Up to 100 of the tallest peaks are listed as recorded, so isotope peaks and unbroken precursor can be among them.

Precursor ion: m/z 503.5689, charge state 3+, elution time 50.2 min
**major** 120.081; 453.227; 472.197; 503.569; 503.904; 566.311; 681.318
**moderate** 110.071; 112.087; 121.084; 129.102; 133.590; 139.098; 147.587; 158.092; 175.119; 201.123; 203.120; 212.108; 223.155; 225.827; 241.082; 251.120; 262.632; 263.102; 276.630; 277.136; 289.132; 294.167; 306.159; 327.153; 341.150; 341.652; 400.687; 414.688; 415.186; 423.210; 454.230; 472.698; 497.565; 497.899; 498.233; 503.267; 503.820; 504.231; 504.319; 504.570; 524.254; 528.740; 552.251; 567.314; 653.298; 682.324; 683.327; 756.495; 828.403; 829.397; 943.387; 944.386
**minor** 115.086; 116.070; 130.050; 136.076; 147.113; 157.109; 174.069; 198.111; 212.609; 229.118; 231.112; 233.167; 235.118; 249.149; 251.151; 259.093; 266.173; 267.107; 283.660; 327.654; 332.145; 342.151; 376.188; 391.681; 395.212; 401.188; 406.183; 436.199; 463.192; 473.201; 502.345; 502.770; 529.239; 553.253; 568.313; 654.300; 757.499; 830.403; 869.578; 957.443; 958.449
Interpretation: RHEEEFDLFMR (almost certain)
Modifications: none
Theoretical neutral mass: 1507.6878 Da
Precursor mass error: -1.9 ppm
Cleavages seen: 9 of 10
Species: Homo sapiens
Neutral mass: 1507.685 Da
Termini: one end was not made by the enzyme
Residues whose order the peaks leave open: R1-H2
Annotation:
imm F: 120.081
p^3+: 503.569
p^3+ isotope: 503.904
y3: 453.227
y4: 566.311
b7^2+: 472.197
b5^2+: 341.150
y1: 175.119
b2: 294.167
imm H: 110.071
b4^2+: 276.630
y6: 828.403
b4: 552.251
b7: 943.387
p-H2O^3+: 497.565
y2: 306.159
b7^2+ isotope: 472.698
p-H2O^3+ isotope: 497.899
y3 isotope: 454.230
b3: 423.210
b3^2+: 212.108
int DL-CO: 201.123
b5^2+ isotope: 341.652
y4 isotope: 567.314
imm R-NH3: 112.087
b6^2+: 414.688
imm F isotope: 121.084
b7 isotope: 944.386
y1-NH3: 158.092
y2-NH3: 289.132
b2^2+: 147.587
a4: 524.254
int EE-H2O: 241.082
int FD: 263.102
p-H2O^3+ 2nd isotope: 498.233
b6^2+ isotope: 415.186
b8^2+: 528.740
a2: 266.173
int DL: 229.118
b5-H2O^2+: 332.145
y7: 957.443
a3: 395.212
y3-NH3: 436.199
b7^2+ 2nd isotope: 473.201
b4 isotope: 553.253
y1-H2O: 157.109
b5^2+ 2nd isotope: 342.151
b7-H2O^2+: 463.192
int FDL: 376.188
b3^2+ isotope: 212.609
y7 isotope: 958.449
y4^2+: 283.660
int HE: 267.107
b3-NH3: 406.183
y4 2nd isotope: 568.313
b8^2+ isotope: 529.239
int EE: 259.093

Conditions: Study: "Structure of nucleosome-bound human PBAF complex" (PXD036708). Species sampled: Homo sapiens. The sample: strain: Expi293F; material: purified recombinant PBAF complex bound to acetylated nucleosome; treatment: DSS cross-linking with ADP-BeF3. For digestion, trypsin was used. How were the spectra acquired? On Q Exactive, using HCD.